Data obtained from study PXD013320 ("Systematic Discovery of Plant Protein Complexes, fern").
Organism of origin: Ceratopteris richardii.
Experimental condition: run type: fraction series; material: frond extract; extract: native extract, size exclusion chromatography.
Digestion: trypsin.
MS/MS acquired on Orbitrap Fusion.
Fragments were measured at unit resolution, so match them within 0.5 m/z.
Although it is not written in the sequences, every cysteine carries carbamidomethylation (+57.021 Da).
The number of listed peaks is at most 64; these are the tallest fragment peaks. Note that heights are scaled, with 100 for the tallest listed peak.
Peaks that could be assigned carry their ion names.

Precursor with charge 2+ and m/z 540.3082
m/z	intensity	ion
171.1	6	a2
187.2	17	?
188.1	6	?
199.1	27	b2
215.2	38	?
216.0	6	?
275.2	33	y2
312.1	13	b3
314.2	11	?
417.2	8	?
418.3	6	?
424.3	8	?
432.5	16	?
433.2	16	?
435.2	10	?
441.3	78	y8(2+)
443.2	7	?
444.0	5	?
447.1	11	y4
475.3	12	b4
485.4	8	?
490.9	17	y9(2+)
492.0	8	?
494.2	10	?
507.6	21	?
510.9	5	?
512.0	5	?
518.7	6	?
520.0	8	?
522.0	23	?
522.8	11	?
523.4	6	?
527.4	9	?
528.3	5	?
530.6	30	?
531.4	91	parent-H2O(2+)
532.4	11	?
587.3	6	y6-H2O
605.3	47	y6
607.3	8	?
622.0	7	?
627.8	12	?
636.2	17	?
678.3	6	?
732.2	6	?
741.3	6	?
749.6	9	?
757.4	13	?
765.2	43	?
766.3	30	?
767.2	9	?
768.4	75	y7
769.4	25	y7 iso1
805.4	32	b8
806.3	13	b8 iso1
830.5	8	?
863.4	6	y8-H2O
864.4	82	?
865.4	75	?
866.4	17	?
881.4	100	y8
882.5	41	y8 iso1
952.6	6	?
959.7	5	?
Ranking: {"VVIYGTGDKK": "near certain"}
Theoretical neutral mass: 1078.6023 Da; Precursor mass error: -0.4 ppm